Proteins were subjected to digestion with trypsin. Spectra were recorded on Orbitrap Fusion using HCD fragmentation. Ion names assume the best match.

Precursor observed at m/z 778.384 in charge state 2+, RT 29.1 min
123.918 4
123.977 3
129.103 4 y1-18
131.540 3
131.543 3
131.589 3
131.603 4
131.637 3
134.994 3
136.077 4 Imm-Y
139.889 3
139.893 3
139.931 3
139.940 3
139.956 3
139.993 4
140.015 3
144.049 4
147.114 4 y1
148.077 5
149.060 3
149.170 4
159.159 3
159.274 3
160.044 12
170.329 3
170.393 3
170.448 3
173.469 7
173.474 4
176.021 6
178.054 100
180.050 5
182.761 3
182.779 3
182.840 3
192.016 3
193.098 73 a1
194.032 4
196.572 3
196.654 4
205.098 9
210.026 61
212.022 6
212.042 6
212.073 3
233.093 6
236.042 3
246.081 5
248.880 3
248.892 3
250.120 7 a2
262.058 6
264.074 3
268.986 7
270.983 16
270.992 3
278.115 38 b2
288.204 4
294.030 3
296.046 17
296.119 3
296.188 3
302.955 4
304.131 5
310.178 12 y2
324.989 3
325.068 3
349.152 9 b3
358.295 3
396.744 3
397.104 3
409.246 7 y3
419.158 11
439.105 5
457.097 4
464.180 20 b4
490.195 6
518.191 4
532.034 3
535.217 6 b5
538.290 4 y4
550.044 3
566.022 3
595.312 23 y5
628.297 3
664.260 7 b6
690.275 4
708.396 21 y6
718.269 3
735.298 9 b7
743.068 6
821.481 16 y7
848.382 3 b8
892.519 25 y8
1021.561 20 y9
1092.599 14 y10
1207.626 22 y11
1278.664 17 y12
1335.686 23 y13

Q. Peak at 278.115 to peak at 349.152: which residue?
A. Observed difference: 71.037. Matching residue: alanine (A). Residue mass: 71.037.

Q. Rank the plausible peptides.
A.
1) (cam)-YGADAEALLGEVYK, probability 85%